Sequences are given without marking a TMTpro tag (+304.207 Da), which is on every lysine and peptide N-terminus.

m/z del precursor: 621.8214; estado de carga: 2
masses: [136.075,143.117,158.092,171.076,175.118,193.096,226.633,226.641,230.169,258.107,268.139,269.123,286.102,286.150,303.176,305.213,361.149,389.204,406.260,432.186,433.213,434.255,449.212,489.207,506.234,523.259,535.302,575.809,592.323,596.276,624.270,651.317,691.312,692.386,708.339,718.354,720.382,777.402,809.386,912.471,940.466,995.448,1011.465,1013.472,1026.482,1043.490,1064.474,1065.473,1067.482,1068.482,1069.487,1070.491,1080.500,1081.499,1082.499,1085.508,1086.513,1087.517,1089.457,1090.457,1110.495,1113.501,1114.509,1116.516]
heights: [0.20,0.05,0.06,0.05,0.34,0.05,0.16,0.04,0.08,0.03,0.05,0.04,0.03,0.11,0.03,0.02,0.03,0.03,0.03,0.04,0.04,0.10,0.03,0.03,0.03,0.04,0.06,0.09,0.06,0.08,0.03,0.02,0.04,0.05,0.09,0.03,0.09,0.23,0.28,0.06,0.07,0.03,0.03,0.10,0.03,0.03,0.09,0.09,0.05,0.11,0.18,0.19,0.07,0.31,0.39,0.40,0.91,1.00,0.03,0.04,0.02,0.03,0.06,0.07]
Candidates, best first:
* ETGQGYQR, probability 0.99
Elemental formula: C46[13C]7H84N14[15N]2O18
Monoisotopic mass: 1241.6325 Da
Matched intensity: 28%
From protein: Apolipoprotein M (Apom, Q9Z1R3)
Protein positions: 138-145
Taxon: Mus musculus
Order not shown by the fragments: none
Ions assigned: 175.118 y1; 303.176 y2; 523.259 y4; 651.317 y5; 708.339 y6; 809.386 y7; 434.255 b1; 535.302 b2; 592.323 b3; 720.382 b4; 777.402 b5; 940.466 b6; 158.092 y1-NH3; 286.150 y2-NH3; 449.212 y3-NH3; 506.234 y4-NH3; 691.312 y6-NH3; 406.260 a1; 692.386 a4; 912.471 a6; 136.075 imm. Y; 305.213 whole tag

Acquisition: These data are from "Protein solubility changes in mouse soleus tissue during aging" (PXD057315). Material from Mus musculus was analysed. Conditions of this sample: run type: fraction series; material: soleus muscle; fraction: 30. The digest was prepared with trypsin. Setup: Orbitrap Exploris 480, HCD.